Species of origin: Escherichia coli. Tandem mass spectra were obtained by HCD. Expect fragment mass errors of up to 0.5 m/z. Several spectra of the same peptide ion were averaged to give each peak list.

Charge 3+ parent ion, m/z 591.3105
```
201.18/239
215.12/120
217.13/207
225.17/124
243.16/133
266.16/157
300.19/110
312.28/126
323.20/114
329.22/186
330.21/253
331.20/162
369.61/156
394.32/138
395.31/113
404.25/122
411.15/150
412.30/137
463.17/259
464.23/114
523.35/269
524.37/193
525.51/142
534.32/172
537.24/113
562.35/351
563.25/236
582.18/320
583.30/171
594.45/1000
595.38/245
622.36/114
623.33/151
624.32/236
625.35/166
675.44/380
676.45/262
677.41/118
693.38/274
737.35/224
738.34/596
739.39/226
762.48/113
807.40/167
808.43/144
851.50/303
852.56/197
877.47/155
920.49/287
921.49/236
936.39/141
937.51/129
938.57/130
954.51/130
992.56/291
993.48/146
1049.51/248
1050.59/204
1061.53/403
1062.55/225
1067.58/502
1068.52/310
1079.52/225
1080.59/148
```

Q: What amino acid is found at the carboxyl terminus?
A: Lysine, written K.

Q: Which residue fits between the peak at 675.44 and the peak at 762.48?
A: The residue mass of serine (S) is 87.03, which matches the gap of 87.04.

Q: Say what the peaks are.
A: y2 +L(+6)K (266.16); y3 +Q (394.32); y4 +E (523.35); y5 +A (594.45); y6 +V (693.38); b2 +Q(pyro)L (225.17); b4 +TH (463.17); b5 +V (562.35); b6 +L (675.44); b7 +S (762.48); b8 +D (877.47); b10 +DS (1079.52); b10-H2O (1061.53); a5 (534.32); b9 or y9-H2O (992.56); y5 isotope (595.38); b10-H2O isotope (1062.55); b10 isotope (1080.59)

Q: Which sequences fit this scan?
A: Q(pyro)LTHVLSDDSVAEQL(+6)K
Posterior probability: 0.99
Close rivals: nothing close

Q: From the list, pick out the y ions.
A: y2, y3, y4, y5 and y6.

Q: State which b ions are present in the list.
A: b2, b4, b5, b6, b7, b8 and b10.